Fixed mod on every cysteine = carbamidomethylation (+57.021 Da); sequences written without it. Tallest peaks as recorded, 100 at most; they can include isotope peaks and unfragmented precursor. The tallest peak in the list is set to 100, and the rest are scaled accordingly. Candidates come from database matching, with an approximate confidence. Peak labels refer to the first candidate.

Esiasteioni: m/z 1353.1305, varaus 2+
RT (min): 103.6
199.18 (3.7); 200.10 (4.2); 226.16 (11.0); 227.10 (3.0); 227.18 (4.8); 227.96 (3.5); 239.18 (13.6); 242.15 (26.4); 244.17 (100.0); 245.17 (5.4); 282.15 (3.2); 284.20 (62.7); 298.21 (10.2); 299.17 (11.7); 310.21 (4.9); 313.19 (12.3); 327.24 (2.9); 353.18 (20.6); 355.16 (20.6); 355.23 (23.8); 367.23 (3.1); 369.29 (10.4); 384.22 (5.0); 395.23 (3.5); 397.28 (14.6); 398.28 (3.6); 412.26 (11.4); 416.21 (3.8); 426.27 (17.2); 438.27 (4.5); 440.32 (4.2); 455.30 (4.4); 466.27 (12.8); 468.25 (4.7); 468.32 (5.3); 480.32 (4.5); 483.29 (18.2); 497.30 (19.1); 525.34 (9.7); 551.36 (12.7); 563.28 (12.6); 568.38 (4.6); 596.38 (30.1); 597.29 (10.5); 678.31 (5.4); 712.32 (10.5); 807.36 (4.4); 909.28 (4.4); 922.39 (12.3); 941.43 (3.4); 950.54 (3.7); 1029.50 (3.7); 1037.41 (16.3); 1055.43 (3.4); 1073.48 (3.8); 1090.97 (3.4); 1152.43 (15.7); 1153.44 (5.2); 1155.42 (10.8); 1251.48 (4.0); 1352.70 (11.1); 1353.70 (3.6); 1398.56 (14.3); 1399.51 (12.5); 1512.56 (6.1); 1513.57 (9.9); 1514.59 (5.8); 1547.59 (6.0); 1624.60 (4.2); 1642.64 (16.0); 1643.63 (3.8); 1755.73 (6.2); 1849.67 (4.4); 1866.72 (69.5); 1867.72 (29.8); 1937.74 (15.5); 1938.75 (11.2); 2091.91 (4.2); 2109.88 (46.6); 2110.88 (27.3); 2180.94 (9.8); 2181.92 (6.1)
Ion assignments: 244.17 y2+ | 416.21 y4+ | 563.28 y5+ | 678.31 y6+ | 807.36 y7+ | 922.39 y8+ | 1037.41 y9+ | 1152.43 y10+ | 1251.48 y11+ | 1398.56 y12+ | 1513.57 y13+ | 1642.64 y14+ | 1755.73 y15+ | 2109.88 y18+ | 1055.43 y18++ | 2180.94 y19+ | 1090.97 y19++ | 284.20 b3+ | 397.28 b4+ | 525.34 b5+ | 596.38 b6+ | 950.54 b9+ | 226.16 y2-H2O+ | 1866.72 y16-NH3+ | 369.29 a4+ | 568.38 a6+ | 199.18 int(LL-CO) | 200.10 int(QA) | 227.10 int(PE) | 227.18 int(LL) | 242.15 int(LQ) | 298.21 int(ALL) | 313.19 int(LQA) | 355.16 int(PEQ) | 355.23 int(LLQ) | 426.27 int(ALLQ) | 468.25 int(PEQL) | 597.29 int(PEQLE) | 712.32 int(PEQLED) | 245.17 y2+ 13C | 398.28 b4+ 13C | 1153.44 y10+ 13C | 1514.59 y13+ 13C | 1643.63 y14+ 13C | 1867.72 y16-NH3+ 13C | 2110.88 y18+ 13C | 2181.92 y19+ 13C
Leading candidate: VALLQAPEQLEDFVDDDEDFGDPK (99%)
Mods: none | Formula: C119H177N27O45 | Theoretical neutral mass: 2704.2392 Da | Intensity explained: 73% | Bond coverage: 17 of 23 | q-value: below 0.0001 | Source protein: DUF1877 domain-containing protein (MXAN_1109, Q1DDA4) | Position in protein: 16-39 | Species: Myxococcus xanthus | Residues the ladder does not order: V1-L3, P7-Q9, G21-D22, P23-K24

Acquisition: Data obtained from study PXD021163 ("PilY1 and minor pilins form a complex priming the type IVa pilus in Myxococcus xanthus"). The sample was taken from Myxococcus xanthus DK 1622. Enzyme: trypsin. The instrument in this experiment was Q Exactive.